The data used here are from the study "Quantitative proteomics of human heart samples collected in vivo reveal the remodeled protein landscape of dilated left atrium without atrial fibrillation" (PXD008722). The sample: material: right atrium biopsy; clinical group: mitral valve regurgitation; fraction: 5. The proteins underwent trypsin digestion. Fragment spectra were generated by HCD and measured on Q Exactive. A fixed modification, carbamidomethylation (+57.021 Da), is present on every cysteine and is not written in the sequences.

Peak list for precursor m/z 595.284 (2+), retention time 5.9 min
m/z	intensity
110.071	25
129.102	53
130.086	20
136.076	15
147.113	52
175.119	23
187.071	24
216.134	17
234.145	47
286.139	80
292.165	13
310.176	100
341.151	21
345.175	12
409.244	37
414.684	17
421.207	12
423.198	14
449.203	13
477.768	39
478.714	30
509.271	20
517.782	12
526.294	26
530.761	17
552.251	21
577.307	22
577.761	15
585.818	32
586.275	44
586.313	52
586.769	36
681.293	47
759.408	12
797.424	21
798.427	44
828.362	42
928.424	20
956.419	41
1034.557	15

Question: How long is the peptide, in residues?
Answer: Number of residues: 9.

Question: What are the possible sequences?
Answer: EREHEFQSK
Chance of being right: 99%

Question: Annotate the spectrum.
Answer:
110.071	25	Imm-H
129.102	53	y1-H2O
130.086	20	y1-NH3
136.076	15	unassigned
147.113	52	y1
175.119	23	unassigned
187.071	24	unassigned
216.134	17	y2-H2O
234.145	47	y2
286.139	80	unassigned
292.165	13	unassigned
310.176	100	unassigned
341.151	21	b5²⁺
345.175	12	y3-NH3
409.244	37	unassigned
414.684	17	b6²⁺
421.207	12	unassigned
423.198	14	unassigned
449.203	13	unassigned
477.768	39	unassigned
478.714	30	b7²⁺
509.271	20	y4
517.782	12	unassigned
526.294	26	unassigned
530.761	17	y8²⁺
552.251	21	b4
577.307	22	unassigned
577.761	15	unassigned
585.818	32	unassigned
586.275	44	precursor-H2O²⁺
586.313	52	unassigned
586.769	36	precursor-NH3²⁺
681.293	47	b5
759.408	12	unassigned
797.424	21	unassigned
798.427	44	unassigned
828.362	42	b6
928.424	20	a7
956.419	41	b7
1034.557	15	unassigned

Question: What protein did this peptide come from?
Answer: V-type proton ATPase subunit G 2 (ATP6V1G2, O95670), residues 50 to 58.

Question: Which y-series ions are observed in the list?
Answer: y1, y2, y4 and y8.